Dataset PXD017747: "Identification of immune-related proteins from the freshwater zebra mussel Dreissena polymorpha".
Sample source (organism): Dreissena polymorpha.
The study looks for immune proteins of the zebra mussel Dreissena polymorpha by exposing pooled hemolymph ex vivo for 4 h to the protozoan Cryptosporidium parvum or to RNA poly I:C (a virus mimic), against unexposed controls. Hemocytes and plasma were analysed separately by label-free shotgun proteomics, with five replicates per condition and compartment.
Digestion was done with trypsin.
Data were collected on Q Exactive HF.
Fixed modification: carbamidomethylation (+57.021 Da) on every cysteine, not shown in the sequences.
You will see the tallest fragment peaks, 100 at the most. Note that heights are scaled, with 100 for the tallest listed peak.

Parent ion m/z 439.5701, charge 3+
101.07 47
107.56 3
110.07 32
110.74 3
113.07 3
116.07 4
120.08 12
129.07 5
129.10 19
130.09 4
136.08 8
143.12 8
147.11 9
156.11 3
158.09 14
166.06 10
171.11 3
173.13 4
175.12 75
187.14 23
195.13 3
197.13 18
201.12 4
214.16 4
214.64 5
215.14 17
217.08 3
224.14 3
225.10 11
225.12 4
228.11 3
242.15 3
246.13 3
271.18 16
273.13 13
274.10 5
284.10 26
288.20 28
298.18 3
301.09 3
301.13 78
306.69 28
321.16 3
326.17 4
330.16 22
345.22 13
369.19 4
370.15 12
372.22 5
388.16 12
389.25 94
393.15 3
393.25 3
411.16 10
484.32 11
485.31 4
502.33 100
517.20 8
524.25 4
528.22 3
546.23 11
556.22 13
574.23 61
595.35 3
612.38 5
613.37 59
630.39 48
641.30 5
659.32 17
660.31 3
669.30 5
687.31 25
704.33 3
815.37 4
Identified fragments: 175.12 -> y(1), 288.20 -> y(2), 389.25 -> y(3), 195.13 -> y(3) 2+, 502.33 -> y(4), 630.39 -> y(5), 301.13 -> b(2), 388.16 -> b(3), 517.20 -> b(4), 574.23 -> b(5), 687.31 -> b(6), 815.37 -> b(7), 158.09 -> y(1)-NH3, 271.18 -> y(2)-NH3, 372.22 -> y(3)-NH3, 484.32 -> y(4)-H2O, 485.31 -> y(4)-NH3, 612.38 -> y(5)-H2O, 613.37 -> y(5)-NH3, 306.69 -> y(5)-H2O 2+, 370.15 -> b(3)-H2O, 556.22 -> b(5)-H2O, 669.30 -> b(6)-H2O, 273.13 -> a(2), 546.23 -> a(5), 143.12 -> internal-GI-CO, 171.11 -> internal-GI, 187.14 -> internal-LT-CO, 197.13 -> internal-LT-H2O, 214.16 -> internal-IQ-CO, 215.14 -> internal-LT, 217.08 -> internal-SE, 225.10 -> internal-HS, 242.15 -> internal-IQ, 274.10 -> internal-SEG, 411.16 -> internal-HSEG, 101.07 -> immonium Q, 110.07 -> immonium H, 136.08 -> immonium Y
Potential peptides: {"YHSEGIQLTIR": "confident"}
Modified residues: none | Molecular formula: C58H93N17O18 | Precursor mass error: +0.0 ppm | Intensity explained: 81% | Organism: Dreissena polymorpha | Measured neutral mass: 1315.688 Da | Residues whose order the peaks leave open: Y1-H2